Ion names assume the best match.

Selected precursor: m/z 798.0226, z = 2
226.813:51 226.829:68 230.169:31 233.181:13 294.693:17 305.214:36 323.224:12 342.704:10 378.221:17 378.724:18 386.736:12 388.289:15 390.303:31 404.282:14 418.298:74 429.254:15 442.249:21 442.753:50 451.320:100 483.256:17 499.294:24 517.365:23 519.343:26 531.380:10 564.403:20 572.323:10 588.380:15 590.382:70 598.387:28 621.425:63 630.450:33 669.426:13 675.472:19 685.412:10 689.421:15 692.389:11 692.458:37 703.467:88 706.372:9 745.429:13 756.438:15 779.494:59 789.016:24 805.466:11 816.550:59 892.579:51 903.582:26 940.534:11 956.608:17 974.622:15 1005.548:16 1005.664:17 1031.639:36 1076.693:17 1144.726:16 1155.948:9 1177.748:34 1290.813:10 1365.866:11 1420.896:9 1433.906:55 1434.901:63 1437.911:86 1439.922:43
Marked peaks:
| m/z | ion |
|---|---|
| 305.21 | whole tag |
| 390.30 | a1 |
| 418.30 | b1 |
| 451.32 | y1 |
| 519.34 | b2 |
| 564.40 | y2 |
| 590.38 | b3 |
| 621.43 | y3 |
| 675.47 | a4 |
| 692.46 | y4 |
| 703.47 | b4 |
| 779.49 | y5 |
| 789.02 | precursor-H2O++ |
| 816.55 | b5 |
| 892.58 | y6 |
| 903.58 | b6 |
| 956.61 | b7-H2O |
| 974.62 | b7 |
| 1005.66 | y7 |
| 1031.64 | b8 |
| 1076.69 | y8 |
| 1144.73 | b9 |
| 1177.75 | y9 |
Match: [+304.2071]-LTAILSAGLK[+304.2071] (prob. 0.99)
Modified residues: a TMTpro tag on the N-terminus and a TMTpro tag on K10
Chemical formula: C61[13C]14H133N13[15N]4O19
Calculated monoisotopic mass: 1594.0315 Da
Error: -0.5 ppm
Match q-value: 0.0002
From protein: Glycine dehydrogenase (decarboxylating) (gcvP, Q6MPZ6)
Location: 365-374
Order taken from the database: none

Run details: Organism: Bdellovibrio bacteriovorus HD100. The sample: strain: HD100 and K-12 MG1655; material: cell pellet; genotype: wild type; medium: Ca/HEPES buffer. Protease: trypsin. The peptides were measured on Orbitrap Fusion Lumos.